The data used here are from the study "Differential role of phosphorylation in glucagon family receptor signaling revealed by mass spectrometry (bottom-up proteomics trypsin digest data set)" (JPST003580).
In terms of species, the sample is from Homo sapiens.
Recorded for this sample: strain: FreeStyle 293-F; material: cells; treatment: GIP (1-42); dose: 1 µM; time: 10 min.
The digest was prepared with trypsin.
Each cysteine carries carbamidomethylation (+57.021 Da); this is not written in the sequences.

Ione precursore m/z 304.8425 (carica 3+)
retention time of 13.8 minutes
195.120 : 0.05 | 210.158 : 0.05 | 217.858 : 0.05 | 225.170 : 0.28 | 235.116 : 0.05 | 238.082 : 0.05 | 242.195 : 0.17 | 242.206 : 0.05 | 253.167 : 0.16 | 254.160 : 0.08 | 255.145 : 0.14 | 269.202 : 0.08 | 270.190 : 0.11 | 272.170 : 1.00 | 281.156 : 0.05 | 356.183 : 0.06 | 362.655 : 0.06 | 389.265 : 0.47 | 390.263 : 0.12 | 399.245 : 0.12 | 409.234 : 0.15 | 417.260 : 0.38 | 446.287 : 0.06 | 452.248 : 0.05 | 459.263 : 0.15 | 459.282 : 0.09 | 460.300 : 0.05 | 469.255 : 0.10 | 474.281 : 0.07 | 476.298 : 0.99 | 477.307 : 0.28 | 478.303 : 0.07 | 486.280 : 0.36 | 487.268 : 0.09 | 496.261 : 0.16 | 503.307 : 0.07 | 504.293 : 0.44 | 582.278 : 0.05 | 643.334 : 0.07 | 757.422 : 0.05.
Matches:
1) RLFSHPR: 99%
PTMs: none
Molecular formula: C41H65N15O9
Calculated monoisotopic mass: 911.5090 Da
Precursor mass error: -3.6 ppm
Bonds covered: 4 of 6
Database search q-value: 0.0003
Order not shown by the fragments: R1-L2, P6-R7
Fragment annotation: {"internal HP": 235.12, "a2": 242.20, "b2-NH3": 253.17, "y2-H2O": 254.16, "y2-NH3": 255.15, "b2": 270.19, "y2": 272.17, "a3": 389.27, "b3-H2O": 399.25, "y3": 409.23, "b3": 417.26, "a4": 476.30, "b4-H2O": 486.28, "b4-NH3": 487.27, "y4": 496.26, "b4": 504.29, "y5": 643.33}